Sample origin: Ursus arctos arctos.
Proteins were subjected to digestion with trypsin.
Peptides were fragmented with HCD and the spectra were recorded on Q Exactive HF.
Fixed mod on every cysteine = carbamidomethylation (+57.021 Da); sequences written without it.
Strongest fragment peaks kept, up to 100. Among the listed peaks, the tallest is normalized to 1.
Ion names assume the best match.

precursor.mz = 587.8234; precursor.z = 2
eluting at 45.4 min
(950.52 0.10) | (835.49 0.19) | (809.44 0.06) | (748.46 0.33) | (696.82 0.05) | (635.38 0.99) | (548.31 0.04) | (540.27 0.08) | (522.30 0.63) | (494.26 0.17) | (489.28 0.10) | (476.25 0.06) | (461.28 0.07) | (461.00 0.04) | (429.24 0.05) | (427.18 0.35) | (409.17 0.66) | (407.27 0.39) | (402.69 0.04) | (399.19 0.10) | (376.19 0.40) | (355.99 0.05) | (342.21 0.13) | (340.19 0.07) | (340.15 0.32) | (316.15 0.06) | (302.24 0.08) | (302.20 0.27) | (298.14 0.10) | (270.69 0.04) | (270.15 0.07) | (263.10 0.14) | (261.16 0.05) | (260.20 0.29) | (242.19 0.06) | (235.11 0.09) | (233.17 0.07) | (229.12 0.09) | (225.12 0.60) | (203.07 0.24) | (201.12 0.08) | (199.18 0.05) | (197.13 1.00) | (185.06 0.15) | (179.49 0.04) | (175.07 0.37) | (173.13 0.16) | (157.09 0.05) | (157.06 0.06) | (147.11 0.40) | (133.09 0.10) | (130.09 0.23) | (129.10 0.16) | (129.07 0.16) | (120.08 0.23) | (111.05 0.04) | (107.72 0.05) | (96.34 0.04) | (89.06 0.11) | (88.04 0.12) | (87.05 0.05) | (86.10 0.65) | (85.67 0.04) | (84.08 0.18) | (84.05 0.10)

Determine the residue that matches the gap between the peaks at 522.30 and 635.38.
A difference of 113.08 is observed; it matches leucine or isoleucine (L/I), residue mass 113.08.

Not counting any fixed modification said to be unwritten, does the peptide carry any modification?
Affirmative: cyclisation to pyroglutamate on the N-terminus.

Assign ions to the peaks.
y1 +K 147.11; y2 +L 260.20; y3 +F 407.27; y4 +D 522.30; y5 +I 635.38; y6 +L 748.46; y7 +S 835.49; y8 +D 950.52; b2 +[Gln->pyro-Glu]-QI 225.12; b3 +D 340.15; b4 +S 427.18; b5 +L 540.27; y1-H2O 129.10; y1-NH3 130.09; y2-H2O 242.19; b4-H2O 409.17; a1 84.05; a2 197.13; a4 399.19; int(SL-CO) 173.13; int(DS-CO) 175.07; int(DS-H2O) 185.06; int(SL) 201.12; int(DS) 203.07; int(ID) 229.12; int(FL-CO) 233.17; int(DF-CO) 235.11; int(FL) 261.16; int(DF) 263.10; int(IDS-H2O) 298.14; int(IDS) 316.15; int(LID) 342.21; int(IDF) 376.19; int(IDSL) 429.24; immonium K-NH3 84.08; immonium L/I 86.10; immonium D 88.04; immonium F 120.08

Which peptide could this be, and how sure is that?
[Gln->pyro-Glu]-QIDSLIDFLK - 99%

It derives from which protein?
Apolipoprotein B (APOB, A0A452SJS0, Ursus americanus), residues 4054 to 4063 (not unique: other genes encoding it, 1).

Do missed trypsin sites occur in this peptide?
No missed sites.

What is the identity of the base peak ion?
Assignment for m/z 197.13: a2, i.e. the first 2 residues (QI), charge 1+, minus CO.